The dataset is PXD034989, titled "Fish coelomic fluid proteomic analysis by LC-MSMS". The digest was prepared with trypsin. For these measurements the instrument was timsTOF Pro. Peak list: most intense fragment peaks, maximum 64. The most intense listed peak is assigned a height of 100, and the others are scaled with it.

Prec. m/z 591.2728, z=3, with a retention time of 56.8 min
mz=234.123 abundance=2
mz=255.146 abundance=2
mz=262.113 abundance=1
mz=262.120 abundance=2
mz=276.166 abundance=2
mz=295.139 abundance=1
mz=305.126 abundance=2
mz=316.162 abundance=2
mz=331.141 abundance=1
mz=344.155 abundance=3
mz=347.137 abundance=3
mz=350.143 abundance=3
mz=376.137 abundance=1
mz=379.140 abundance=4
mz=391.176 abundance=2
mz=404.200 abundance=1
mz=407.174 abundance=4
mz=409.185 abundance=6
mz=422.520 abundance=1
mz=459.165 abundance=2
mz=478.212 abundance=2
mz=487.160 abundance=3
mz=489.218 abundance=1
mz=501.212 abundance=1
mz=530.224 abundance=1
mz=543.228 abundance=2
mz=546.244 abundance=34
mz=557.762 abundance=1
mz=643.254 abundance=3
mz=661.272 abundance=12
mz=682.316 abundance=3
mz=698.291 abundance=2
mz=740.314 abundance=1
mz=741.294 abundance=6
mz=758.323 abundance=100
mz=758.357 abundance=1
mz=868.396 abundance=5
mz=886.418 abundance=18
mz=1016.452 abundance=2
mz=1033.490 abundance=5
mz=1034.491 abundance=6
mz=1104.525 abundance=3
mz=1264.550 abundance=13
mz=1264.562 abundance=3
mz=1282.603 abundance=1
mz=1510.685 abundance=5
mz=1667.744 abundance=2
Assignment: NFFVC(cam)AFKPDGGC(cam)PR
Estimated confidence: confident, 99%
Alternatives: none
Modifications: carbamidomethylation on C5 and carbamidomethylation on C13; Molecular formula: C79H114N22O21S2; Calculated mass: 1770.7970 Da; Bonds covered: 10 of 14; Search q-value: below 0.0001; Measured neutral mass: 1770.797 Da; Order taken from the database: N1-F2, G12-R15
Fragment assignments: 234.123 = a2+, 255.146 = y2-NH3+, 262.120 = b2+, 331.141 = y6++, 379.140 = internal C(cam)AF, 391.176 = b3-H2O+, 407.174 = internal FVC(cam), 409.185 = b3+, 478.212 = internal FVC(cam)A, 487.160 = internal PDGGC(cam), 489.218 = y4+, 546.244 = y5+, 643.254 = y6-H2O+, 661.272 = y6+, 682.316 = y12++, 740.314 = y7-H2O+, 741.294 = y7-NH3+, 758.323 = y7+, 886.418 = y8+, 1016.452 = y9-NH3+, 1033.490 = y9+, 1034.491 = y9+ 13C, 1104.525 = y10+, 1264.562 = y11+, 1510.685 = y13+